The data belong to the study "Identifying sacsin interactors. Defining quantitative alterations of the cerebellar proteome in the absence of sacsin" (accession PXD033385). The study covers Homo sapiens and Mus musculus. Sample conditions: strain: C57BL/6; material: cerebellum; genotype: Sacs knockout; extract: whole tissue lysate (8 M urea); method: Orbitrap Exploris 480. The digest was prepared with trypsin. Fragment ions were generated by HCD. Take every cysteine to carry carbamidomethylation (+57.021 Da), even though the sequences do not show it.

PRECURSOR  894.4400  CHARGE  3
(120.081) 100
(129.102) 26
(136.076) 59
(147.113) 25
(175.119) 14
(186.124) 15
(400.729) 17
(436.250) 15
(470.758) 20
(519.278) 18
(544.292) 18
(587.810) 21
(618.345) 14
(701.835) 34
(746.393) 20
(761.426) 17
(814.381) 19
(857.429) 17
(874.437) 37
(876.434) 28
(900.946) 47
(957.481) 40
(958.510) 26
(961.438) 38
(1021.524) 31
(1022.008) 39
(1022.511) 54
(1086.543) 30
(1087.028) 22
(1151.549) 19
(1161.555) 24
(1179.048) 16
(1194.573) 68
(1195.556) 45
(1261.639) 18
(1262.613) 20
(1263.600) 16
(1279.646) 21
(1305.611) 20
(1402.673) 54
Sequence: RHPQPLAASFSSPGSSLFSSFSGAMK, probability 90%
Calculated monoisotopic mass: 2680.3068 Da
Intensity explained: 56%
Backbone bonds with an ion: 12 of 25
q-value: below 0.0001
Measured neutral mass: 2680.298 Da
Annotated peaks:
(120.081) 100 immonium F
(129.102) 26 y(1)-H2O
(136.076) 59 ?
(147.113) 25 y(1)
(175.119) 14 ?
(186.124) 15 ?
(400.729) 17 b(7)^2
(436.250) 15 b(8)^2
(470.758) 20 b(9)-H2O^2
(519.278) 18 b(4)
(544.292) 18 b(10)-H2O^2
(587.810) 21 b(11)-H2O^2
(618.345) 14 ?
(701.835) 34 y(14)^2
(746.393) 20 ?
(761.426) 17 ?
(814.381) 19 y(8)
(857.429) 17 ?
(874.437) 37 ?
(876.434) 28 ?
(900.946) 47 ?
(957.481) 40 ?
(958.510) 26 b(9)
(961.438) 38 y(9)
(1021.524) 31 b(20)^2
(1022.008) 39 ?
(1022.511) 54 ?
(1086.543) 30 b(21)-NH3^2
(1087.028) 22 ?
(1151.549) 19 ?
(1161.555) 24 y(11)
(1179.048) 16 ?
(1194.573) 68 y(24)^2
(1195.556) 45 ?
(1261.639) 18 b(12)-H2O
(1262.613) 20 b(12)-NH3
(1263.600) 16 ?
(1279.646) 21 b(12)
(1305.611) 20 y(13)
(1402.673) 54 y(14)